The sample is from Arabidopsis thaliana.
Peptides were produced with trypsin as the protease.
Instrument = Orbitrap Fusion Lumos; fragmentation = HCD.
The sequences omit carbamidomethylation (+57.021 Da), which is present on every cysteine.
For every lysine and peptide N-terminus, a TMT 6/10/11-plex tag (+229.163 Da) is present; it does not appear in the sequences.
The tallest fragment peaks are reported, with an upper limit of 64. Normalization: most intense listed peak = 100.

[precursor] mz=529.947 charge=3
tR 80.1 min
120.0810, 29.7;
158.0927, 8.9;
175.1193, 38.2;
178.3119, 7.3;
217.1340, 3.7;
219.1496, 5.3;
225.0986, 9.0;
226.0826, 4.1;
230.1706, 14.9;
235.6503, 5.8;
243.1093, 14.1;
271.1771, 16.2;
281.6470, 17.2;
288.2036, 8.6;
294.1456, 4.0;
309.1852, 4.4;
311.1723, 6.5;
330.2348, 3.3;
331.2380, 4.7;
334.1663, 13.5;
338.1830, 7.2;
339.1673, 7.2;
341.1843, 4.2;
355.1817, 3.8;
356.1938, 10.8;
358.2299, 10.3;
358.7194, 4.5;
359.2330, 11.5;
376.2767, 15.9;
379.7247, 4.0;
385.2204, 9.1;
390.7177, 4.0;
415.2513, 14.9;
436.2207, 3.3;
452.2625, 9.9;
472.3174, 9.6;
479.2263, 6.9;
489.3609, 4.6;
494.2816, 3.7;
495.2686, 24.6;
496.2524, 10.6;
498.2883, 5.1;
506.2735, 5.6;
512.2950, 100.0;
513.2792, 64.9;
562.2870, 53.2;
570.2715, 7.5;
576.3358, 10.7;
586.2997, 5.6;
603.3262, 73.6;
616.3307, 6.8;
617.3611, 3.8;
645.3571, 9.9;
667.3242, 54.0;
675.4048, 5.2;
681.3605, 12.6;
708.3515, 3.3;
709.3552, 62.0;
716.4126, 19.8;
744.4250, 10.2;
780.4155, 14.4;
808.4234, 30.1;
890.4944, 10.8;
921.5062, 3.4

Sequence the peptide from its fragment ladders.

The 3+ precursor at m/z 529.947 corresponds to a neutral mass of 1586.819 Da.

The y series is read from the C-terminus and starts from water plus a proton (19.018):
y1 175.1193: +156.1015 = R
y 570.2715: +395.1522 = a gap (residues unknown)
y 667.3242: +97.0527 = P
y 780.4155: +113.0913 = L/I
End of the y ladder to MH+: 807.41 = a gap (residues unknown)

Reading from the N-terminal end, the b series starts at a proton (1.007):
b1 358.2299: +357.2226 = Q with the terminal +229.16
b2 415.2513: +57.0214 = G
b3 562.2870: +147.0357 = M(+15.99)
b4 709.3552: +147.0682 = F
b5 808.4234: +99.0682 = V
b6 921.5062: +113.0828 = L/I

Combined: QGM[+15.9949]FVLP(395.1522 Da)R. These steps give only the mass of each gap. Any L could be I.

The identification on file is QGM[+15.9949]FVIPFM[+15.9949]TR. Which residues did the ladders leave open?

395.1522 = FM[+15.9949]T (calculated 395.151)
The peptide's calculated mass is 1586.815 Da.

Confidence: very strong
Peak identities:
- 175.1193: y1
- 570.2715: y4
- 667.3242: y5
- 334.1663: y5 2+
- 780.4155: y6
- 358.2299: b1
- 415.2513: b2
- 562.2870: b3
- 709.3552: b4
- 808.4234: b5
- 921.5062: b6
- 158.0927: y1-NH3
- 506.2735: y4-CH4SO
- 603.3262: y5-CH4SO
- 716.4126: y6-CH4SO
- 498.2883: b3-CH4SO
- 645.3571: b4-CH4SO
- 744.4250: b5-CH4SO
- 330.2348: a1
- 681.3605: a4
- 120.0810: imm F
- 230.1706: cleaved tag